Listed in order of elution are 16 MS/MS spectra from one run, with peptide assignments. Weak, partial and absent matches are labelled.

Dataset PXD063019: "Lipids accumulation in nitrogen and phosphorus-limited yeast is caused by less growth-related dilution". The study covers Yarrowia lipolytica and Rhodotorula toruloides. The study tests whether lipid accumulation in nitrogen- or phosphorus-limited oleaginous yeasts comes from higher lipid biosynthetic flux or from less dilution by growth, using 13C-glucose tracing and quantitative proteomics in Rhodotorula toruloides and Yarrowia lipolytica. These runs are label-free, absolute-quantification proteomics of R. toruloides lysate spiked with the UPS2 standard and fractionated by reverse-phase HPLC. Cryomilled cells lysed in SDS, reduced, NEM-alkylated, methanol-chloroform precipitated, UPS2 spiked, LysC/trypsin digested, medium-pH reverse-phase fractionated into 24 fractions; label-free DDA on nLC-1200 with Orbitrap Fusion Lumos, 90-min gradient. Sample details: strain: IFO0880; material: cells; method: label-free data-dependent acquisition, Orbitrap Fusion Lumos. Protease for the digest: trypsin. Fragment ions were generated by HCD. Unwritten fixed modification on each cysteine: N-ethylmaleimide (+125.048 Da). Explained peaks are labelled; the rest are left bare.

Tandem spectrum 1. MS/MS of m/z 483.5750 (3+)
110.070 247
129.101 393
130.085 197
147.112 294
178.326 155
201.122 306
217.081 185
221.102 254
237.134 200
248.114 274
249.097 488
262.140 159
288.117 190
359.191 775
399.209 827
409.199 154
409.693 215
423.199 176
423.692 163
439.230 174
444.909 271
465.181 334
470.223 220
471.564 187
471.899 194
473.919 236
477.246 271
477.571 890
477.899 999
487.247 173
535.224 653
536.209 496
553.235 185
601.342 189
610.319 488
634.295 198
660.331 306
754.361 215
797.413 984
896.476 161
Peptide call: none found

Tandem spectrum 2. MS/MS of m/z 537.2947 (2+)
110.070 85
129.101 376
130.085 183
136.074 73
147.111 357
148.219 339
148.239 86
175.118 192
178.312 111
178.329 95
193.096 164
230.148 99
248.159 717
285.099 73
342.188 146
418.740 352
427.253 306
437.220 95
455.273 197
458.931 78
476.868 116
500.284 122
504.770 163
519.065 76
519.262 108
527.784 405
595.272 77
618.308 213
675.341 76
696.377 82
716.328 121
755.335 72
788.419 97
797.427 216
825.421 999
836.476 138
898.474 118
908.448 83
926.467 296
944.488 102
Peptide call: no confident match

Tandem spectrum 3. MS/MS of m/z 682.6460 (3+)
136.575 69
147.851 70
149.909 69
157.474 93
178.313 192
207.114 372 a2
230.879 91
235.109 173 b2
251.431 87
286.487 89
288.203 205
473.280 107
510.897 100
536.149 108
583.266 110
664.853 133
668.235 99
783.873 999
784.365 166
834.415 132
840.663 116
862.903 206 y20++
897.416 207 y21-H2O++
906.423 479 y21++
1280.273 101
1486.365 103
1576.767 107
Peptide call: SFSAGSAGGSSSAGPSTPSHPGR (prob. 60%); else anything else (prob. 40%)

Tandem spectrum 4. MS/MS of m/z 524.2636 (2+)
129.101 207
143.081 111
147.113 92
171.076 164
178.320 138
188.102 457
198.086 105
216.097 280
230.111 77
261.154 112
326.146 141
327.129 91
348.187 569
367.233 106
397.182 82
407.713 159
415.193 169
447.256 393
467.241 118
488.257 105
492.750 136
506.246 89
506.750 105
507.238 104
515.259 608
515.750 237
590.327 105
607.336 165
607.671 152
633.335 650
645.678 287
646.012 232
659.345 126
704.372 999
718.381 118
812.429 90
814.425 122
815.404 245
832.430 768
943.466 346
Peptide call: no peptide assigned

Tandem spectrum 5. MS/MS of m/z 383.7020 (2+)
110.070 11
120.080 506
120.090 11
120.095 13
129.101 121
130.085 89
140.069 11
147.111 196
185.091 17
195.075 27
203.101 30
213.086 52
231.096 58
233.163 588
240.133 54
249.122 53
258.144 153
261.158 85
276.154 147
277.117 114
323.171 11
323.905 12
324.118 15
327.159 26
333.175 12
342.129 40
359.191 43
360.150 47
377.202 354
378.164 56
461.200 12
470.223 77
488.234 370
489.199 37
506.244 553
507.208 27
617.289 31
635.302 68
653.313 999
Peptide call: no confident match

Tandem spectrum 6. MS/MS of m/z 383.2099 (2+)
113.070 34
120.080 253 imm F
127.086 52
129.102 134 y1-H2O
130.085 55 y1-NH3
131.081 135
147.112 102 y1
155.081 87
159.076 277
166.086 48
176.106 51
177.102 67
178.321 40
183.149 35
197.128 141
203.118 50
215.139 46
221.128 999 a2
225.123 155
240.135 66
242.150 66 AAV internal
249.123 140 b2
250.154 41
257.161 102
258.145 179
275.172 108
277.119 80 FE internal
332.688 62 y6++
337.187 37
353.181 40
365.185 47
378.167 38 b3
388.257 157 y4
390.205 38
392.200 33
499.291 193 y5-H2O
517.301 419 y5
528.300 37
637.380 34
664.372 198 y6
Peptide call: TFEAAVK (prob. 45%); else anything else (prob. 55%)

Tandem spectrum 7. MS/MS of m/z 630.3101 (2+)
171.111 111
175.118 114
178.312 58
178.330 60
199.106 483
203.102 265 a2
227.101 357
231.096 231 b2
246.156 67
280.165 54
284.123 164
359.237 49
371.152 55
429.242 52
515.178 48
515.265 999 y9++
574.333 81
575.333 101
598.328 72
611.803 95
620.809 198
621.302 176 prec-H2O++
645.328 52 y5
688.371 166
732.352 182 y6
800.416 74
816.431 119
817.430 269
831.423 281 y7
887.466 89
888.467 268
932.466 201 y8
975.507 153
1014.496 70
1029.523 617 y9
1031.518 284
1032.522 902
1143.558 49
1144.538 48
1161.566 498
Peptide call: TEPTVSYATYK (prob. 95%)

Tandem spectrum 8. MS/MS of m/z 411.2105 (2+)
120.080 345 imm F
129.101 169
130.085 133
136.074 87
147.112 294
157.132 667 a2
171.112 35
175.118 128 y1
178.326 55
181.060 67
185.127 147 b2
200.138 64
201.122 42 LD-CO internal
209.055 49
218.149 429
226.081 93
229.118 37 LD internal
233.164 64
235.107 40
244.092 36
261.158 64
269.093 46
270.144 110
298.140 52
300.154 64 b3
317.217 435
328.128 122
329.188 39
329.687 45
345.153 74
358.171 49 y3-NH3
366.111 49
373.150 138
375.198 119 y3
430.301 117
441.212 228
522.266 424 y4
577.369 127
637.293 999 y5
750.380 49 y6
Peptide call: ALDFAER (prob. 70%); else AIDFEAR (prob. 5%); else anything else (prob. 25%)
The fragments do not clearly separate these candidates.

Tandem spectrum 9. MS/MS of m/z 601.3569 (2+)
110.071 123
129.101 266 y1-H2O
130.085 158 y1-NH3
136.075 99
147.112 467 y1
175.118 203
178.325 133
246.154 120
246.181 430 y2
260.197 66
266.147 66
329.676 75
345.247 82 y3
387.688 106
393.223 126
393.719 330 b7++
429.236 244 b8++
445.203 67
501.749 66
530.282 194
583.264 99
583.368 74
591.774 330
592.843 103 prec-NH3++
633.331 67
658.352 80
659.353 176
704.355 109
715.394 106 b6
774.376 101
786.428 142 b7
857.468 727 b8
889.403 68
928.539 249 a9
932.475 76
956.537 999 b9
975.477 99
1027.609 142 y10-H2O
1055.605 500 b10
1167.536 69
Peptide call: RLMLSNAAVVK (prob. 85%); else anything else (prob. 15%)

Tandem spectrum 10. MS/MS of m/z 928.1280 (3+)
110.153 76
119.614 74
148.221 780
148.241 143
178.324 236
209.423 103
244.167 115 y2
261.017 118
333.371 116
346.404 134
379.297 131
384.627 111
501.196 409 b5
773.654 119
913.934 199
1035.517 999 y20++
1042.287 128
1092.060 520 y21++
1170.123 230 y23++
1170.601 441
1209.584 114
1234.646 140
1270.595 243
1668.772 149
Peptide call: (ac)-ADSQGVLPESGSAEAPPAPPRNPRDPK (prob. 60%); else anything else (prob. 40%)

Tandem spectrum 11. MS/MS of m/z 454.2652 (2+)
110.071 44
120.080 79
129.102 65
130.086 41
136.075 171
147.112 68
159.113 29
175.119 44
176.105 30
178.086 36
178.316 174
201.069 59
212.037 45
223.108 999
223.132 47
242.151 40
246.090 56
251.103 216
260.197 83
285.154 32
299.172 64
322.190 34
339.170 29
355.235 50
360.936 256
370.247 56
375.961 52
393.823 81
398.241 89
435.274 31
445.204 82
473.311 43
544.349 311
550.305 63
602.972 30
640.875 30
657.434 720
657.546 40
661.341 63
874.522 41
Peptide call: no confident match

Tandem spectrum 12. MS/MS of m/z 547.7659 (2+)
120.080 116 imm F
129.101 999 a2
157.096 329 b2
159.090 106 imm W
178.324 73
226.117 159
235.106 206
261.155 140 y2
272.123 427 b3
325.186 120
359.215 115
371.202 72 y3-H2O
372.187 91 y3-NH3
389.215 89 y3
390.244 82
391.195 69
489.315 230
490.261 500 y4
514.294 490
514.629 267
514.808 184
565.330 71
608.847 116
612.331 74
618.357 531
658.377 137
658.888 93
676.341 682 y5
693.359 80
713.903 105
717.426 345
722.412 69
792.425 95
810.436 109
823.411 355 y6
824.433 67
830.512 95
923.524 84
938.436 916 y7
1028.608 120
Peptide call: GVDFWTQNK (prob. 98%)

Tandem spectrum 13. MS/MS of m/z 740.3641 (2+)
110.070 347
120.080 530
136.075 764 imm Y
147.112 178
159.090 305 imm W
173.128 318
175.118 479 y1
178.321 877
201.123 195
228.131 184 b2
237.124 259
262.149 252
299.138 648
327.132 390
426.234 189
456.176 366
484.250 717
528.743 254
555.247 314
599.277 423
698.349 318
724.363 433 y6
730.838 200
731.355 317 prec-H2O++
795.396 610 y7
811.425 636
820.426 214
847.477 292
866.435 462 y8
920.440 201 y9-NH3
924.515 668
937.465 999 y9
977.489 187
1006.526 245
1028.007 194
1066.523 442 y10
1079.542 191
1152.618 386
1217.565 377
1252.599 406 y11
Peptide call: LNWEAAAGYTIDR (prob. 99%)

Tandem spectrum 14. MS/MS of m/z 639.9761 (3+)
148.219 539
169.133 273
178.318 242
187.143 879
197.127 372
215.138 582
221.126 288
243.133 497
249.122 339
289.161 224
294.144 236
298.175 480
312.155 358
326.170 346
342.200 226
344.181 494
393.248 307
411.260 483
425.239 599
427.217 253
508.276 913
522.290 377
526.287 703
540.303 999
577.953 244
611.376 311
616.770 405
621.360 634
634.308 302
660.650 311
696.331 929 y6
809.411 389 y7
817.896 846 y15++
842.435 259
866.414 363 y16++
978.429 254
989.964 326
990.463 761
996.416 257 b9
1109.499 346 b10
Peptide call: WPPQGPDMSLLGPEHEK (prob. 75%); else anything else (prob. 25%)

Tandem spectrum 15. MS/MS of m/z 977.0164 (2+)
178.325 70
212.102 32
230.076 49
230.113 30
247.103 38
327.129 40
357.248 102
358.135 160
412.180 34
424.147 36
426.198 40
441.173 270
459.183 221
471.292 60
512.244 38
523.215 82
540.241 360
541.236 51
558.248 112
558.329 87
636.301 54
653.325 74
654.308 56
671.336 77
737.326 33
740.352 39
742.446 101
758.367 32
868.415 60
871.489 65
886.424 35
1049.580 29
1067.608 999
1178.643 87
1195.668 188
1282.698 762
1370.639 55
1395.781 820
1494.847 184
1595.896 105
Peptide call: unknown

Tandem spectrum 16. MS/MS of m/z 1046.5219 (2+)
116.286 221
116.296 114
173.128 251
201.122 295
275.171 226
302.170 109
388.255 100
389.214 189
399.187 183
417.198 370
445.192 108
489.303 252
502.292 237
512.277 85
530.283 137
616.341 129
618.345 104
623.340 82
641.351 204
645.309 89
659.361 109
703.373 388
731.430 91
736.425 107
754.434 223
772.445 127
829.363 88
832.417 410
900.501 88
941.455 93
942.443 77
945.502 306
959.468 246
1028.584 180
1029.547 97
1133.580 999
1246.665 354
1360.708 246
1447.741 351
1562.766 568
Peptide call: none found